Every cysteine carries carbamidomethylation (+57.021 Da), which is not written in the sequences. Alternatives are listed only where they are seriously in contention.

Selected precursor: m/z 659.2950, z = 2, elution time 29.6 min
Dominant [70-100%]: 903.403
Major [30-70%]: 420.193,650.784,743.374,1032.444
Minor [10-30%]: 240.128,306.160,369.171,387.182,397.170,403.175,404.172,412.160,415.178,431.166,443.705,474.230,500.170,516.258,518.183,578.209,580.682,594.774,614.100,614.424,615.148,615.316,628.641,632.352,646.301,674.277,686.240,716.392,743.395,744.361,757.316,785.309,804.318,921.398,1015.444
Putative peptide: EGVECE[-18.0106]VINMR
Certainty: 0.90
Calculated mass: 1316.5853 Da | Cleavages seen: 8 of 10 | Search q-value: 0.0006 | Observed mass: 1316.575 Da
Interpreted peaks: 306.160 is y2 | 387.182 is a4 | 397.170 is b4-18 | 403.175 is y3-17 | 415.178 is b4 | 420.193 is y3 | 443.705 is y7-17^2 | 516.258 is y4-17 | 594.774 is y10^2 | 615.316 is y5-17 | 632.352 is y5 | 650.784 is parent-17^2 | 686.240 is b6 | 743.395 is y6 | 757.316 is a7 | 785.309 is b7 | 903.403 is y7 | 1015.444 is y8-17 | 1032.444 is y8

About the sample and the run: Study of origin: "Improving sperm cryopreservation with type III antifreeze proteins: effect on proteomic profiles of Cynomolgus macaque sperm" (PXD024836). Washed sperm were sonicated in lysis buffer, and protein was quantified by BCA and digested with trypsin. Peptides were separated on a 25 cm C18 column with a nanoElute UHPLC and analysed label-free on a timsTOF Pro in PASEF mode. Sample conditions: organism: Macaca fascicularis; material: sperm. The digest was prepared with trypsin. The mass spectrometer used for acquisition was timsTOF Pro.